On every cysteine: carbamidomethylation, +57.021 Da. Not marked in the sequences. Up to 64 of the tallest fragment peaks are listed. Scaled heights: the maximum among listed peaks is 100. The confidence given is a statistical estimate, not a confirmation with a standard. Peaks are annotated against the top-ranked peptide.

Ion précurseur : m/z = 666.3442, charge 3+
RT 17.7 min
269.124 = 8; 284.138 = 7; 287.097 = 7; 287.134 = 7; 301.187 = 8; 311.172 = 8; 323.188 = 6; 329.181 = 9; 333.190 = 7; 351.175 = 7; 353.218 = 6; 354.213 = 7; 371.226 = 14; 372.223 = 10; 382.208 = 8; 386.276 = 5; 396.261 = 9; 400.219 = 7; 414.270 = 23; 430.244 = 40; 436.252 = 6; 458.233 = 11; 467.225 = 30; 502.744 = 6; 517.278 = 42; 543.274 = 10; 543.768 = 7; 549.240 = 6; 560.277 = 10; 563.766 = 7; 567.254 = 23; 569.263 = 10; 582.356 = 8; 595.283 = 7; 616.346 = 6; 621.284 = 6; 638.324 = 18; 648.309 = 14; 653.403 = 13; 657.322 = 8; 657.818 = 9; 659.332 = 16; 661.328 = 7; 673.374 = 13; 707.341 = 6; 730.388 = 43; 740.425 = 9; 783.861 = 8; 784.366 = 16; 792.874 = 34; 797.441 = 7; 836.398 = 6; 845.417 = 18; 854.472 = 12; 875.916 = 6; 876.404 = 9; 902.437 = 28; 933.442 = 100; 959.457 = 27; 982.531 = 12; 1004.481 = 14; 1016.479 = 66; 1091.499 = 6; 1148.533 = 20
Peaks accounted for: 333.190 -> y2; 430.244 -> y3; 517.278 -> y4; 616.346 -> y5; 673.374 -> y6; 730.388 -> y7; 301.187 -> b3; 414.270 -> b4; 582.356 -> b6; 653.403 -> b7; 740.425 -> b8; 797.441 -> b9; 854.472 -> b10; 982.531 -> b11; 563.766 -> y12-NH3^2; 783.861 -> y18-NH3^2; 396.261 -> b4-H2O; 386.276 -> a4; 287.134 -> internal AASG; 353.218 -> internal LPAA
Interpretation: AKTLPAASGGQGGGNGGVSPWK
Match probability: 99%
Theoretical neutral mass: 1996.0126 Da
Mass error: -0.9 ppm
Bond coverage: 14 of 21
Source protein: Propionyl-CoA carboxylase, alpha subunit (pccA, Q1DDA2)
Protein positions: 477-498
Species: Myxococcus xanthus
Observed mass: 1996.011 Da
Further peaks fit a co-eluting peptide: LAGSAPEEANAFR (2+, m/z 666.83): 329.181 -> b4; 400.219 -> b5; 933.442 -> y8; 1004.481 -> y9; 1148.533 -> y11

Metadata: Taxon: Myxococcus xanthus DK 1622. Conditions of this sample: strain: DK1622 background; material: cells. Cleaved with trypsin. Acquisition details: instrument Orbitrap Exploris 480, fragmentation HCD.